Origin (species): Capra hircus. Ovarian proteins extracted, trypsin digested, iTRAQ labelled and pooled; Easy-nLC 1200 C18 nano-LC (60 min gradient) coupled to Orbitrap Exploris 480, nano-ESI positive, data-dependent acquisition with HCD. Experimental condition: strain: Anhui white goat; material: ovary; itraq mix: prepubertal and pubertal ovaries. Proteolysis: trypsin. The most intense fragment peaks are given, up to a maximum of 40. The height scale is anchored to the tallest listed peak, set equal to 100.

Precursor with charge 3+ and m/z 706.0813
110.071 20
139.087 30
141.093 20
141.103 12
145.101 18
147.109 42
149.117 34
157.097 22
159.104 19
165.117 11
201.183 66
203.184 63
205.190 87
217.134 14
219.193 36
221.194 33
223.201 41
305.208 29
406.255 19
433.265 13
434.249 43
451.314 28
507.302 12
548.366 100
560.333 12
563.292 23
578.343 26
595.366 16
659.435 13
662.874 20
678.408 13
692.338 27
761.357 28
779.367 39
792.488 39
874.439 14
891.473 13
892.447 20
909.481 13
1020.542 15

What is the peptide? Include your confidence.
  (itraq8)-EEESIK(itraq8)PFPK(itraq8) [very strong, 99%]

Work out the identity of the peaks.
* 305.208 = tag ion
* 406.255 = a1
* 434.249 = b1
* 451.314 = y1
* 548.366 = y2
* 563.292 = b2
* 662.874 = b6^2
* 678.408 = y3-NH3
* 692.338 = b3
* 761.357 = b4-H2O
* 779.367 = b4
* 792.488 = y4
* 874.439 = b5-H2O
* 892.447 = b5